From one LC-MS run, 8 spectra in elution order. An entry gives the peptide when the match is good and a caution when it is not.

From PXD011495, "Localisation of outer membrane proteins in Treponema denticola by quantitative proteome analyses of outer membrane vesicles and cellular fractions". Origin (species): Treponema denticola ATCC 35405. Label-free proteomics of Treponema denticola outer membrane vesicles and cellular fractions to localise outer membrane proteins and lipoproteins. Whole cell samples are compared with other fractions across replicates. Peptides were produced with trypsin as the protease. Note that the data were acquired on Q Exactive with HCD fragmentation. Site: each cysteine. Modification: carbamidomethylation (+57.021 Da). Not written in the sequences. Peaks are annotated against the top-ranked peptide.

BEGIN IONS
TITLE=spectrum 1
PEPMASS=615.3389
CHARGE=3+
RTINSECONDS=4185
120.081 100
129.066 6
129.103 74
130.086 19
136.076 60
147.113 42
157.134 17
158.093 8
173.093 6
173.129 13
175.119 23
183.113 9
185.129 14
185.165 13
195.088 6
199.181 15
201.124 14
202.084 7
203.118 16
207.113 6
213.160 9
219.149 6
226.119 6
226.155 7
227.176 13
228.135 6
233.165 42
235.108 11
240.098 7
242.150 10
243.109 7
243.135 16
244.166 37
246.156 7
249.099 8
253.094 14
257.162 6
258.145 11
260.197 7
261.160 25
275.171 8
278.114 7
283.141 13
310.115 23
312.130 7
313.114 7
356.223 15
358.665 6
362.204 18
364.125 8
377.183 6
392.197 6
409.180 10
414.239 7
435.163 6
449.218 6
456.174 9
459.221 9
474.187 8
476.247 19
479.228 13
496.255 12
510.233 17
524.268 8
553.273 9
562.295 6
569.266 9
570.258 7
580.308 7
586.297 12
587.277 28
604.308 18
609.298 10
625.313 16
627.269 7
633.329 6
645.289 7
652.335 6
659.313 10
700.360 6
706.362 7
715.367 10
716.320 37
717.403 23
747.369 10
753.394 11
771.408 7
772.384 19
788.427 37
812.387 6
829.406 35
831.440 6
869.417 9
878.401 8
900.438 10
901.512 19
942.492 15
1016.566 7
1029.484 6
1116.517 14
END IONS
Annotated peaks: 129.10 = y1-18, 130.09 = y1-17, 147.11 = y1, 173.09 = y3-17^2, 226.12 = b2-17, 257.16 = y2-18, 258.15 = y2-17, 275.17 = y2, 358.67 = b7^2, 362.20 = y3, 459.22 = y4-17, 476.25 = y4, 586.30 = y5-18, 587.28 = y5-17, 604.31 = y5, 627.27 = b6-18, 645.29 = b6, 700.36 = y6-17, 716.32 = b7, 771.41 = y7-17, 788.43 = y7, 812.39 = b8-17, 829.41 = b8, 901.51 = y8, 942.49 = b9
Best match: NKN[Deamidated]GETALLLAIQNSQK selected as M+1
Probability: 80%
Lower-ranked matches: N[Deamidated]KNGETALLLAIQNSQK selected as M+1 (10%)
Species: Treponema denticola

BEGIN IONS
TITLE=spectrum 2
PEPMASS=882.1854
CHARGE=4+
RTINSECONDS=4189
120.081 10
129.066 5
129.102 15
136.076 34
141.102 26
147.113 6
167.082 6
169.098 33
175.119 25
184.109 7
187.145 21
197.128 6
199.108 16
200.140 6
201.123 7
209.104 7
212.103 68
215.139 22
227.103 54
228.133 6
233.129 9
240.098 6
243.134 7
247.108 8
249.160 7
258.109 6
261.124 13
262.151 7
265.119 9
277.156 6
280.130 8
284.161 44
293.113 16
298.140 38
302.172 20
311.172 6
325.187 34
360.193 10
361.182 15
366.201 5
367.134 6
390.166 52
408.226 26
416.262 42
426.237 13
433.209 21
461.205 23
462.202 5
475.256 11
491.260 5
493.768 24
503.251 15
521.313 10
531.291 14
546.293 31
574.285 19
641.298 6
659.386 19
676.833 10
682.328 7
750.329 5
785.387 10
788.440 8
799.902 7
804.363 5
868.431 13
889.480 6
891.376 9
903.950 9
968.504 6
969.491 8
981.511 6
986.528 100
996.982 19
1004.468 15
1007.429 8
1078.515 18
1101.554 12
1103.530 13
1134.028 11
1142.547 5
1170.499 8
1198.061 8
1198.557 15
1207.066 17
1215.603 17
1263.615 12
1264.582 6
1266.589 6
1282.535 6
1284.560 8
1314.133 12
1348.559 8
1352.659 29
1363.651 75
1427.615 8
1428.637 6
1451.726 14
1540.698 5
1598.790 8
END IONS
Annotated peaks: 120.08 = imm(F), 136.08 = imm(Y), 141.10 = a2, 169.10 = b2, 175.12 = y1, 184.11 = internal PN-28, 187.15 = internal LT-28, 197.13 = internal LT-18, 199.11 = internal PT, 200.14 = internal NL-28, 209.10 = internal AH, 212.10 = internal PN, 215.14 = internal LT, 227.10 = internal PE, 228.13 = internal NL, 240.10 = internal EQ-18, 243.13 = internal IE, 249.16 = internal YL-28, 258.11 = internal EQ, 265.12 = internal EY-28, 277.16 = internal YL, 280.13 = b3-18, 293.11 = internal EY, 298.14 = b3, 325.19 = internal LPN, 367.13 = internal HND, 390.17 = internal PEY, 416.26 = y3, 426.24 = internal PNLT, 433.21 = a4, 461.21 = b4, 493.77 = y8^2, 503.25 = internal PEYL, 531.29 = y4, 546.29 = a5, 574.29 = b5, 659.39 = y5, 676.83 = y11^2, 785.39 = b7, 799.90 = y13^2, 868.43 = y14^2, 889.48 = y7, 903.95 = y15^2, 981.51 = b9-18, 986.53 = y8, 996.98 = y17^2, 1078.52 = y18^2, 1101.55 = y9, 1134.03 = y19-17^2, 1142.55 = y19^2, 1198.06 = y20-18^2, 1198.56 = y20-18^2 iso1, 1207.07 = y20^2, 1215.60 = y10, 1263.62 = y21^2, 1314.13 = y22^2, 1352.66 = y11, 1451.73 = y12, 1598.79 = y13
Best match: APEYLPNLTIEQYGEAHFVHNDPTEKDIQR selected as M+1
Probability: 99%
Modifications: none
Cleavages seen: 24 of 29
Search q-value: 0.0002
Species: Treponema denticola

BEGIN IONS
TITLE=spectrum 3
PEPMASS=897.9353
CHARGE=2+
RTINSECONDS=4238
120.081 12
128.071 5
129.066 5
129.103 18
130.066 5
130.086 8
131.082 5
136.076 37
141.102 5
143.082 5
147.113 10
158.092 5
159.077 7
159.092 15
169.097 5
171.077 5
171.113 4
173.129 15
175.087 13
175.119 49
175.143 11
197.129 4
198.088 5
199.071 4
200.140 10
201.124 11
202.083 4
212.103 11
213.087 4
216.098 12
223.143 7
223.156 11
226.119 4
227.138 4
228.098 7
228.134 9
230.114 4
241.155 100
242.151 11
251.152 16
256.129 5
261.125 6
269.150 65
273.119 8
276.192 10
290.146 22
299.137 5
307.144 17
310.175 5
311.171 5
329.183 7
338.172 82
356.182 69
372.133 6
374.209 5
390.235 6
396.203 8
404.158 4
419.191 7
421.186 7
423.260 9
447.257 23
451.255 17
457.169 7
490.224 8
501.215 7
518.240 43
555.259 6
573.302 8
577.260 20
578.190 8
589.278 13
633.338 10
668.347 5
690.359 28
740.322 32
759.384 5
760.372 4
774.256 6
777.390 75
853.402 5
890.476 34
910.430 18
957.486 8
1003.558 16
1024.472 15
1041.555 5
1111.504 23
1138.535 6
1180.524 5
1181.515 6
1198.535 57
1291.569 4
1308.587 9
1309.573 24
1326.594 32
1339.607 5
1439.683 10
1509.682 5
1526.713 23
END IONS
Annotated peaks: 128.07 = a1, 131.08 = internal SA-28, 136.08 = imm(Y), 158.09 = y1-17, 159.08 = internal SA, 171.11 = internal GI, 173.13 = internal LS-28, 175.12 = y1, 198.09 = internal QS-18, 201.12 = internal LS, 202.08 = internal SN, 216.10 = internal QS, 241.16 = a2, 242.15 = internal IQ, 269.15 = b2, 273.12 = y2-17, 290.15 = y2, 311.17 = internal SIQ-18, 329.18 = internal SIQ, 338.17 = b3-18, 356.18 = b3, 419.19 = y3, 451.26 = b4-18, 490.22 = y4, 577.26 = y5, 740.32 = y6, 853.40 = y7, 910.43 = y8, 1024.47 = y9, 1111.50 = y10, 1180.52 = y11-18, 1181.52 = y11-17, 1198.54 = y11, 1308.59 = y12-18, 1309.57 = y12-17, 1326.59 = y12, 1439.68 = y13, 1509.68 = y14-17, 1526.71 = y14
Best match: [Delta:H(2)C(2)]-ELSIQSSNGIYSAEDR
Probability: 90%
Modifications: an acetaldehyde adduct on the N-terminus
Cleavages seen: 14 of 15
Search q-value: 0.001
Species: Treponema denticola

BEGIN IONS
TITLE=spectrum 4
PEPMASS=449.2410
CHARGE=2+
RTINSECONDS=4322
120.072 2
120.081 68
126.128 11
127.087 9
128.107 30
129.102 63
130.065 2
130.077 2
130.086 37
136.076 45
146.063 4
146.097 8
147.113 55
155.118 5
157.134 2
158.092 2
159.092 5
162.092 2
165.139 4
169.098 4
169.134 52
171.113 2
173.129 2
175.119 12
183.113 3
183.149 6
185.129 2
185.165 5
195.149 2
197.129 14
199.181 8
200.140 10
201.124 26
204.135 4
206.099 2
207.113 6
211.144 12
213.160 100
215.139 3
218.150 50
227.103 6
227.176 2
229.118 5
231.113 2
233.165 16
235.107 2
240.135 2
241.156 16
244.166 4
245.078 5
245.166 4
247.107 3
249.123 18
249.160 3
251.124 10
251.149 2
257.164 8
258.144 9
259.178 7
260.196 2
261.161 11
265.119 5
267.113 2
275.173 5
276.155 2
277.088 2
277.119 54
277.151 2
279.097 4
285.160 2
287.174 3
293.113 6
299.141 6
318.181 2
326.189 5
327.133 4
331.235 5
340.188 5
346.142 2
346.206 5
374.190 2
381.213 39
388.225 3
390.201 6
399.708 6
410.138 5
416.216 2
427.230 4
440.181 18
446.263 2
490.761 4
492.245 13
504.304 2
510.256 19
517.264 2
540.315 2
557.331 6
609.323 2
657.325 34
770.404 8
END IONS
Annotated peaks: 120.08 = imm(F), 129.10 = y1-18, 130.09 = y1-17, 136.08 = imm(Y), 147.11 = y1, 200.14 = y2-18, 201.12 = y2-17, 207.11 = internal YA-28, 213.16 = a2, 218.15 = y2, 233.17 = internal LF-28, 235.11 = internal YA, 241.16 = b2, 249.12 = internal FE-28, 261.16 = internal LF, 265.12 = internal EY-28, 277.12 = internal FE, 293.11 = internal EY, 381.21 = y3, 388.23 = b3, 390.20 = internal LFE, 440.18 = internal FEY, 492.25 = y4-18, 510.26 = y4, 517.26 = b4, 657.33 = y5, 770.40 = y6
Best match: [Delta:H(2)C(2)]-TLFEYAK
Probability: 90%
Modifications: an acetaldehyde adduct on the N-terminus
Cleavages seen: 6 of 6
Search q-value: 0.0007
Species: Treponema denticola

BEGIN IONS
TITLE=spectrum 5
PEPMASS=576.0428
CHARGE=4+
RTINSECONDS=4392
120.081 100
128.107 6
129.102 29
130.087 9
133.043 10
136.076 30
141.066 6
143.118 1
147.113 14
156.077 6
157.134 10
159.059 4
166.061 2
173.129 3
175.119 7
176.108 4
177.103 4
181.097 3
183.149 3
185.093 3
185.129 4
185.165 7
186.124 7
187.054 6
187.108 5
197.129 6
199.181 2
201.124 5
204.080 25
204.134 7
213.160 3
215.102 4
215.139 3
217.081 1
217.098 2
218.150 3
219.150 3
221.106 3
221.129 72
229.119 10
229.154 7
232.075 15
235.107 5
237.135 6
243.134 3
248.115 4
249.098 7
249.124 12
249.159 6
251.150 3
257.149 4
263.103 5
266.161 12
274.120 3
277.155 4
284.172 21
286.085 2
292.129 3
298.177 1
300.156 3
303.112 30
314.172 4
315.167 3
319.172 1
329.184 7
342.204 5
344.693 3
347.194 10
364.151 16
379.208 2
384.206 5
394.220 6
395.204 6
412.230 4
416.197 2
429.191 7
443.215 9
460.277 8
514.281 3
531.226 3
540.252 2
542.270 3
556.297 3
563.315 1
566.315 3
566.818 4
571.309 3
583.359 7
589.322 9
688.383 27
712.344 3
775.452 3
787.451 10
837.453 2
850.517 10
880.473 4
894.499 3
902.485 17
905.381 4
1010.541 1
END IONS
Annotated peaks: 120.08 = imm(F), 129.10 = y1-18, 130.09 = y1-17, 133.04 = a1, 136.08 = imm(Y), 147.11 = y1, 204.08 = a2, 232.08 = b2, 266.16 = y2-18, 274.12 = internal GSF-18, 284.17 = y2, 292.13 = internal GSF, 300.16 = internal ALD, 303.11 = b3, 344.69 = y5^2, 394.22 = y3-18, 395.20 = y3-17, 412.23 = y3, 416.20 = b4, 429.19 = internal YQH, 531.23 = b5, 542.27 = internal IYQH, 688.38 = y5, 787.45 = y6
Best match: CAALDETGKYLGSFVIYQHK selected as M+1
Probability: 90%
Modifications: only the fixed ones
Cleavages seen: 9 of 19
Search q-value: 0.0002
Species: Treponema denticola

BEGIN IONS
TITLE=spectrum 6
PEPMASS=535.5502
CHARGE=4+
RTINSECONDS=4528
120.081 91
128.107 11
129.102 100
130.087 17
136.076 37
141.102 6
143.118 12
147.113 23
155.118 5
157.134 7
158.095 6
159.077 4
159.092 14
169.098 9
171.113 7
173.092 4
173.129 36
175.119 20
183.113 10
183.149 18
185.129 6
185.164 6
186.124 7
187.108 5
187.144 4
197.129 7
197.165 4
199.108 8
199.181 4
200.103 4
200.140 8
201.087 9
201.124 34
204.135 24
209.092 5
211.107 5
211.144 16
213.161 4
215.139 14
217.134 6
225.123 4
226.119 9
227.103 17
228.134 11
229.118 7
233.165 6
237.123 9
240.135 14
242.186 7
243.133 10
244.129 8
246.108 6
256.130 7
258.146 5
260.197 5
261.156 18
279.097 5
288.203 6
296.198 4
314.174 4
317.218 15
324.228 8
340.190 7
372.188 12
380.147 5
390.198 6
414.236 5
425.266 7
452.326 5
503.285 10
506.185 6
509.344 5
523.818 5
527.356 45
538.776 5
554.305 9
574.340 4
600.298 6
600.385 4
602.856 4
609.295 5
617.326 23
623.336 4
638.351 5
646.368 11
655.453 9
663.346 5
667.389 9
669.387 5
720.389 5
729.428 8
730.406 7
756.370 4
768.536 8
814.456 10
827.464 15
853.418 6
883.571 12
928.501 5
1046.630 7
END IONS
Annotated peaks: 129.10 = y1-18, 130.09 = y1-17, 147.11 = y1, 240.14 = b2-18, 244.13 = y2-17, 258.15 = b2, 261.16 = y2, 372.19 = y3-18, 390.20 = y3, 503.29 = y4, 600.30 = y5-17, 617.33 = y5, 730.41 = y6
Best match: EKGELKLPEIAEALNLENK selected as M+1
Probability: 90%
Modifications: none
Cleavages seen: 7 of 18
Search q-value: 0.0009
Species: Treponema denticola

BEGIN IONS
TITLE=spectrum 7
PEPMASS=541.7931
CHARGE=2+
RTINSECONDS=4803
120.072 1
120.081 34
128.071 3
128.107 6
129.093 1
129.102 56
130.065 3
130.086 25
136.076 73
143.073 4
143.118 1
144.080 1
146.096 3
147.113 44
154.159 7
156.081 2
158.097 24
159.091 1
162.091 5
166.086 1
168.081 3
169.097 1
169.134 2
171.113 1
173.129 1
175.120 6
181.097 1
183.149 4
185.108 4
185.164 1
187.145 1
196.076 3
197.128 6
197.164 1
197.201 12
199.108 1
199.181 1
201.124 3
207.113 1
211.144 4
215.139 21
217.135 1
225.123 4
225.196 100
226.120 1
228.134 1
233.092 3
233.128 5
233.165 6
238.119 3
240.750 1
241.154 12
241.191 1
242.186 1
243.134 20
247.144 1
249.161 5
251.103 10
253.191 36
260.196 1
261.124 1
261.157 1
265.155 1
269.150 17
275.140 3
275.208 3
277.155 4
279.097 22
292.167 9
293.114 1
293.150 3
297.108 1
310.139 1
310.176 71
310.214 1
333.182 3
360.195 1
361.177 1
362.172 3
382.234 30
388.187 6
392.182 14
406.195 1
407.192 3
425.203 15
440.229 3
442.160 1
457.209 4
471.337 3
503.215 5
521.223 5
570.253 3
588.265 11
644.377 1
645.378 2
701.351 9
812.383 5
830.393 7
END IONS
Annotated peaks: 129.10 = y1-18, 130.09 = y1-17, 136.08 = imm(Y), 147.11 = y1, 215.14 = internal LE-28, 225.12 = internal LE-18, 225.20 = a2, 243.13 = internal LE, 249.16 = internal LY-28, 251.10 = internal YD-28, 253.19 = b2, 277.16 = internal LY, 279.10 = internal YD, 292.17 = y2-18, 293.15 = y2-17, 310.18 = y2, 382.23 = b3, 388.19 = internal ELY-18, 392.18 = internal LYD, 406.20 = internal ELY, 407.19 = y3-18, 425.20 = y3, 442.16 = internal YDY, 521.22 = internal ELYD, 570.25 = y4-18, 588.27 = y4, 701.35 = y5, 812.38 = y6-18, 830.39 = y6
Best match: [Delta:H(2)C(2)]-ILELYDYK
Probability: 90%
Modifications: an acetaldehyde adduct on the N-terminus
Cleavages seen: 6 of 7
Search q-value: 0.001
Species: Treponema denticola

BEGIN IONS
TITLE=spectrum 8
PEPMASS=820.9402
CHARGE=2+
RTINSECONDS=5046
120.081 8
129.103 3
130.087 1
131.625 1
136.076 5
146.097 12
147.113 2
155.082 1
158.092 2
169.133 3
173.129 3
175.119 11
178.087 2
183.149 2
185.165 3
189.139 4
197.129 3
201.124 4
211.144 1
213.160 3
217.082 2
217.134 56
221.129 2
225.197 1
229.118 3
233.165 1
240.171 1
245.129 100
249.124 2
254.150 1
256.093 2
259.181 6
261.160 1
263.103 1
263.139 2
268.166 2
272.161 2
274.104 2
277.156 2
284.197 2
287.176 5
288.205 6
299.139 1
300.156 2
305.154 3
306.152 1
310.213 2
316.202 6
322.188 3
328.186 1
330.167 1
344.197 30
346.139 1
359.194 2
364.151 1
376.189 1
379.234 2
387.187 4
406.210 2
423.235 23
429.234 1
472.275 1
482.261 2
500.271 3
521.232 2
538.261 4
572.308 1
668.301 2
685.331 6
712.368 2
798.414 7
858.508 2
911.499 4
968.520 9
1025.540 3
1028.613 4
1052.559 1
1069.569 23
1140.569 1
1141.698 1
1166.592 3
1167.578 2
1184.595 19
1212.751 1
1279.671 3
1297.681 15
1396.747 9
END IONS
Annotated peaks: 120.08 = imm(F), 146.10 = a1, 158.09 = y1-17, 175.12 = y1, 185.17 = internal VI-28, 201.12 = internal ID-28, 213.16 = internal VI, 217.08 = internal DT, 217.13 = a2, 221.13 = internal TF-28, 229.12 = internal ID, 233.17 = internal IF-28, 245.13 = b2, 249.12 = internal TF, 254.15 = internal TGL-18, 256.09 = internal DTG-18, 261.16 = internal IF, 263.10 = internal FD, 272.16 = internal TGL, 274.10 = internal DTG, 284.20 = internal AVI, 316.20 = a3, 322.19 = y2, 328.19 = internal VID, 330.17 = internal IDT, 344.20 = b3, 346.14 = internal FDT-18, 364.15 = internal FDT, 376.19 = internal IFD, 387.19 = internal IDTG, 406.21 = y3-17, 423.24 = y3, 429.23 = internal VIDT, 521.23 = y4-17, 538.26 = y4, 572.31 = b5, 668.30 = y5-17, 685.33 = y5, 712.37 = b7-18, 798.41 = y6, 911.50 = y7, 968.52 = y8, 1069.57 = y9, 1166.59 = y10-18, 1167.58 = y10-17, 1184.60 = y10, 1279.67 = y11-18, 1297.68 = y11, 1396.75 = y12
Best match: [Delta:H(2)C(2)]-FAVIDTGLIFDTFR
Probability: 85%
Lower-ranked matches: something else (15%)
Modifications: an acetaldehyde adduct on the N-terminus
Cleavages seen: 12 of 13
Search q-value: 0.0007
Species: Treponema denticola